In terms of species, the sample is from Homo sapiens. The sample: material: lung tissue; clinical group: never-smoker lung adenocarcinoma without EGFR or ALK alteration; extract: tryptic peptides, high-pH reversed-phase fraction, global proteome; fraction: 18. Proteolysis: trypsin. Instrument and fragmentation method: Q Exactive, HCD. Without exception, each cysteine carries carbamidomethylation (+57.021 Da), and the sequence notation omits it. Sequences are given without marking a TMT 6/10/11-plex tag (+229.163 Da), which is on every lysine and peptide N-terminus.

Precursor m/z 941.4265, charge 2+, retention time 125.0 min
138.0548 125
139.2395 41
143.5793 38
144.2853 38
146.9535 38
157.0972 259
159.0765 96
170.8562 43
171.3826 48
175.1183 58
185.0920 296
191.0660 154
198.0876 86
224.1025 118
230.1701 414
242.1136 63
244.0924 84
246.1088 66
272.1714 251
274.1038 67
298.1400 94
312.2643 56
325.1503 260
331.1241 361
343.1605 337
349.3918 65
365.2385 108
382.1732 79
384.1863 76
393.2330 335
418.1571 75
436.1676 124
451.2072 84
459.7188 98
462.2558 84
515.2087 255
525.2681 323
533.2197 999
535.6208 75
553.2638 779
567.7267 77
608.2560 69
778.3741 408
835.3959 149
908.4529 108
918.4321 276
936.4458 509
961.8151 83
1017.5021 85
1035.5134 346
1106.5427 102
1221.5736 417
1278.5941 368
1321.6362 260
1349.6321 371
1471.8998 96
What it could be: {"YCPQGTVADGAPSGTGD": 0.99}
Modified residues: only the fixed ones
Formula: C75[13C]4H121N20[15N]O30S
Calculated monoisotopic mass: 1880.8413 Da
Precursor mass error: -1.5 ppm
Share of listed intensity explained: 82%
Bond coverage: 12 of 16
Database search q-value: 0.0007
Protein match: Calponin-2 (CNN2, Q99439)
Residues: 273-289
Neutral mass: 1880.838 Da
Specificity: one end was not made by the enzyme
Order taken from the database: P3-Q4, S13-T15, G16-D17
Assigned peaks:
ion	m/z
y(6)	533.2197
b(2)	553.2638
b(6)	936.4458
b(9)	1221.5736
intact tag	230.1701
b(4)	778.3741
b(11)	1349.6321
b(10)	1278.5941
y(4)-H2O	331.1241
b(7)	1035.5134
internal VADG	343.1605
b(1)	393.2330
a(2)	525.2681
internal PS	185.0920
b(6)-H2O	918.4321
a(11)	1321.6362
internal PS-CO	157.0972
y(6)-H2O	515.2087
y(2)	191.0660
b(5)	835.3959
y(5)	436.1676
internal PSG-H2O	224.1025
a(6)	908.4529
a(1)	365.2385
b(8)	1106.5427
internal GT	159.0765
b(7)-H2O	1017.5021
internal ADG	244.0924
internal PQGT	384.1863
y(5)-H2O	418.1571
y(3)-H2O	274.1038
internal SGT	246.1088
internal PSG	242.1136